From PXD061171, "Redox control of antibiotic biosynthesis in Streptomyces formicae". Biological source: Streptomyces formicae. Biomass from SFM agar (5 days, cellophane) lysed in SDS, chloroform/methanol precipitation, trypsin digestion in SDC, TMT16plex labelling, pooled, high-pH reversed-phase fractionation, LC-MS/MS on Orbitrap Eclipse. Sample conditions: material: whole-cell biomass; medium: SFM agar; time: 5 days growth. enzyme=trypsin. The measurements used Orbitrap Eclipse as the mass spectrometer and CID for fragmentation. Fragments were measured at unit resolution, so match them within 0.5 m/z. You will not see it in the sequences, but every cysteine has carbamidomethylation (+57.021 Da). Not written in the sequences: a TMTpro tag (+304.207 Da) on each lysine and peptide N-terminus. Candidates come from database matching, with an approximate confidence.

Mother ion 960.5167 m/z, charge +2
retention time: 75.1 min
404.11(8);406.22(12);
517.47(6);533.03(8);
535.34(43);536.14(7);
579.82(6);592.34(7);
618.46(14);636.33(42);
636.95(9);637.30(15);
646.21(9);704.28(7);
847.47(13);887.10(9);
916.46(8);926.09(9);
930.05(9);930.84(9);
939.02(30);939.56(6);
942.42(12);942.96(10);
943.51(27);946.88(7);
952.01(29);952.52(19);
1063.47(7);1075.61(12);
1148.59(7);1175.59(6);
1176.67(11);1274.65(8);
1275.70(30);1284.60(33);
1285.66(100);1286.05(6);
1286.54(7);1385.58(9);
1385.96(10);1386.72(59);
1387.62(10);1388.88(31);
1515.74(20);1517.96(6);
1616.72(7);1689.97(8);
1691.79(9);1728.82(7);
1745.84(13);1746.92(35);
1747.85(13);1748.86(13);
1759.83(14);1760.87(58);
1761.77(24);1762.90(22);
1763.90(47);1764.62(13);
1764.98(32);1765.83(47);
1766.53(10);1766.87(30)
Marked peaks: y3 +NDR (404.11), y4 +E (533.03), y5 +I (646.21), y11 (1284.60), y12 +T (1385.58), b1 +T (406.22), b2 +E (535.34), b3 +T (636.33), b8 (1175.59), b9 +V (1274.65), b13 (1745.84), y8-NH3 (942.42), b2-H2O (517.47), b3-H2O (618.46), b6-H2O (943.51), b13-NH3 (1728.82), b2 M+1 (536.14)
Interpretation: TETPIDTLVIENDR
Estimated confidence: 99%
Runners-up: n/a
Monoisotopic mass: 1919.0172 Da; Intensity explained: 23%; Bond coverage: 8 of 13; Precursor neutral mass: 1919.019 Da